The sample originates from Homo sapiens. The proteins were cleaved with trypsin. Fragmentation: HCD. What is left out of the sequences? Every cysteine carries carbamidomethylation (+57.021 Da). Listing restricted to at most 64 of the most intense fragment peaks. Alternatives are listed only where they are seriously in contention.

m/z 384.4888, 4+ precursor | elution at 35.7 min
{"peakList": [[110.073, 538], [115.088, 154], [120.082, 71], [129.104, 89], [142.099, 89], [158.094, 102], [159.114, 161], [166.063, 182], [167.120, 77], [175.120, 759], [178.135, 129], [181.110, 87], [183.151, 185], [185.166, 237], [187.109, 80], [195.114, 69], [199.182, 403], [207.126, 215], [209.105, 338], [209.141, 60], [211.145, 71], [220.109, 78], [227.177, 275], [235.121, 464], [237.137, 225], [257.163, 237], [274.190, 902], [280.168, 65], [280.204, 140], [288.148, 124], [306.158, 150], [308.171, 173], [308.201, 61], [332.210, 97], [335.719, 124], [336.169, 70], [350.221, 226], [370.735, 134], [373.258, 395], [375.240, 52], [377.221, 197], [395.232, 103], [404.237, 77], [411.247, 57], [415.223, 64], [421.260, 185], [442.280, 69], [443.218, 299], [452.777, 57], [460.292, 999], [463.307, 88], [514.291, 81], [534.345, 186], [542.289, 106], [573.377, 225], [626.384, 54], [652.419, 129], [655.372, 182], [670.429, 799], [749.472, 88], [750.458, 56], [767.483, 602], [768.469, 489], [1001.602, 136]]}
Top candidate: ILVHAPHPPLSVVR
Confidence: 0.99
Mods: none
Formula: C72H119N21O16
Precursor error: +7.6 ppm
Matched intensity: 77%
Bonds covered: 11 of 13
Source protein: Ras GTPase-activating-like protein IQGAP3 (IQGAP3, Q86VI3)
Position in protein: 842-855
Species: Homo sapiens
Residues whose order the peaks leave open: V3-H4
Fragment annotation:
110.073 → immonium H
158.094 → y_1-17
159.114 → SV-28 internal
167.120 → PP-28 internal
175.120 → y_1
181.110 → HA-28 internal
183.151 → PL-28 internal
187.109 → SV internal
195.114 → PP internal
199.182 → a_2
207.126 → PH-28 internal
209.105 → HA internal
209.141 → VH-28 internal
211.145 → PL internal
227.177 → b_2
235.121 → PH internal
237.137 → VH internal
257.163 → y_2-17
274.190 → y_2
306.158 → HAP internal
308.201 → PPL internal
335.719 → y_6^2
350.221 → LVH internal
373.258 → y_3
375.240 → y_7-18^2
395.232 → PPLS internal
421.260 → b_12^3
442.280 → y_4-18
443.218 → HAPH internal
452.777 → y_8^2
460.292 → y_4
463.307 → b_4
534.345 → b_5
573.377 → y_5
652.419 → y_6-18
670.429 → y_6
749.472 → y_7-18
750.458 → y_7-17
767.483 → y_7
1001.602 → y_9